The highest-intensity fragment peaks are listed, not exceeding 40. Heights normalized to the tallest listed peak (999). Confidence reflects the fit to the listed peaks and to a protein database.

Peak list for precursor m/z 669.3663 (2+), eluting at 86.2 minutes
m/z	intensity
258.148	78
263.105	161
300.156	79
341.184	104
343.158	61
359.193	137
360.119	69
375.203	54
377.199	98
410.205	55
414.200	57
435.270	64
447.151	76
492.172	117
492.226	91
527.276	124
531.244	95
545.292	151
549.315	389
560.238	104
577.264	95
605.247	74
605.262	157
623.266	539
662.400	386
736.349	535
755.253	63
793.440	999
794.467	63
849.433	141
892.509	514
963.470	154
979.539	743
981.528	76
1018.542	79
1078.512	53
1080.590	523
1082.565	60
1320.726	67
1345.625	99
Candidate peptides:
1) SGLTSVMLNFLR | 99%
Formula: C59H100N16O17S
Calculated mass: 1336.7173 Da
Precursor mass error: +0.6 ppm
Bond coverage: 7 of 11
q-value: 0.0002
Precursor neutral mass: 1336.718 Da
Stretches of unproven order: S1-L3, F10-R12
Assignments: 258.148 -> b(3); 341.184 -> b(4)-H2O; 359.193 -> b(4); 375.203 -> int. LNF; 435.270 -> y(3); 545.292 -> b(6); 549.315 -> y(4); 662.400 -> y(5); 793.440 -> y(6); 892.509 -> y(7); 979.539 -> y(8); 1080.590 -> y(9)

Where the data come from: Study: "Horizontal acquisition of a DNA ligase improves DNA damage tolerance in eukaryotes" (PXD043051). The origin of the sample is Adineta vaga. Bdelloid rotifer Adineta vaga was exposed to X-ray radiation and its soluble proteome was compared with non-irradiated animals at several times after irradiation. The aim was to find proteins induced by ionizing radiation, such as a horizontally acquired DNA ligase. Experimental condition: material: whole animal soluble protein extract. Enzyme used for proteolysis: trypsin. The measurements were made on timsTOF Pro.